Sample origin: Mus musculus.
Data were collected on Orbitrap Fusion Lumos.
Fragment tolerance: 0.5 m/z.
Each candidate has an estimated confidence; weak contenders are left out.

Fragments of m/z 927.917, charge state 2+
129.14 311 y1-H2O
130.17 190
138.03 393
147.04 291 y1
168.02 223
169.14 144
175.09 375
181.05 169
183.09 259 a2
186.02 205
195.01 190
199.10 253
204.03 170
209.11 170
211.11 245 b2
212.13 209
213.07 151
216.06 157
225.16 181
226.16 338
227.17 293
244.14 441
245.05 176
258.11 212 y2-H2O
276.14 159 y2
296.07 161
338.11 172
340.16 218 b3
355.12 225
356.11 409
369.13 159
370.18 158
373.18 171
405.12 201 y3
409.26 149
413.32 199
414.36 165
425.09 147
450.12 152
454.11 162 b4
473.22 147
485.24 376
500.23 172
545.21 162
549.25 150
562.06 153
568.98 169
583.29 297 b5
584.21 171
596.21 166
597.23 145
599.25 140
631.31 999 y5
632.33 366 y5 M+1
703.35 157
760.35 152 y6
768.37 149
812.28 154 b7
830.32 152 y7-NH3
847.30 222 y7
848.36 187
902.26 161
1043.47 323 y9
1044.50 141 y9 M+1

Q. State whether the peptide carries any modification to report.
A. Yes, record dehydration on the N-terminus.

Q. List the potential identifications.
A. (-18.01)-EVENEQTPVSEPEEEK (prob. 99%)

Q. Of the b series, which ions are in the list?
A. b2, b3, b4, b5 and b7.

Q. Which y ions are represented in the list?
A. y1, y2, y3, y5, y6, y7 and y9.

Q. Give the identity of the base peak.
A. The m/z 631.31 peak is y5, meaning the last 5 residues (PEEEK), charge 1+.